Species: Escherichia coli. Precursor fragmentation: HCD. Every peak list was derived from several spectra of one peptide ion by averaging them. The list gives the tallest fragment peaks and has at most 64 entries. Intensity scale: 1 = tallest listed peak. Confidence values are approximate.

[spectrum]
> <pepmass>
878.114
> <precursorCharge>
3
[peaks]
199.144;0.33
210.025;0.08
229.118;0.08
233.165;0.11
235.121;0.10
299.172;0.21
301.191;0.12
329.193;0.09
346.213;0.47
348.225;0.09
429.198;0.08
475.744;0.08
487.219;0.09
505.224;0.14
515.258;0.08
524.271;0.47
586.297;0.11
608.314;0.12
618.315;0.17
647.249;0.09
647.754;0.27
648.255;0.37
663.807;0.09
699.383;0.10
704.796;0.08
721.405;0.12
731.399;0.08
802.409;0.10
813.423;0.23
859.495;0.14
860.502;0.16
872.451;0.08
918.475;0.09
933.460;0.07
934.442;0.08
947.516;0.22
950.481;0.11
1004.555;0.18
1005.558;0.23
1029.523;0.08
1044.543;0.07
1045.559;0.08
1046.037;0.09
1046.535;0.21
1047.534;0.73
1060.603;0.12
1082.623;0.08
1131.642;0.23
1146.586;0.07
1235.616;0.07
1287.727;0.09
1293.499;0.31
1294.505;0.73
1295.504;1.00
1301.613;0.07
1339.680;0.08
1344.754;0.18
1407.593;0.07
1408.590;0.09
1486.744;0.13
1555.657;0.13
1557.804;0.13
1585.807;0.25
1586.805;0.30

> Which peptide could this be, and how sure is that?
{"LDEALWARPAESFVPHNLAGEGPR": 0.99}

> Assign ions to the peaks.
{"229.118": "b_2", "299.172": "int. NLA", "329.193": "y_3", "429.198": "b_4", "475.744": "y_9^2", "515.258": "y_5", "524.271": "y_10^2", "586.297": "y_6", "618.315": "b_11-17^2", "699.383": "y_7", "813.423": "y_8", "872.451": "precursor-17^3", "933.460": "y_9-17", "950.481": "y_9", "1029.523": "y_10-18", "1046.037": "y_19^2", "1046.535": "y_19^2 M+1", "1047.534": "y_10", "1235.616": "b_11-17", "1339.680": "b_12", "1486.744": "b_13", "1557.804": "a_14", "1585.807": "b_14", "1586.805": "b_14 M+1"}

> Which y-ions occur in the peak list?
y3, y5, y6, y7, y8, y9, y10 and y19.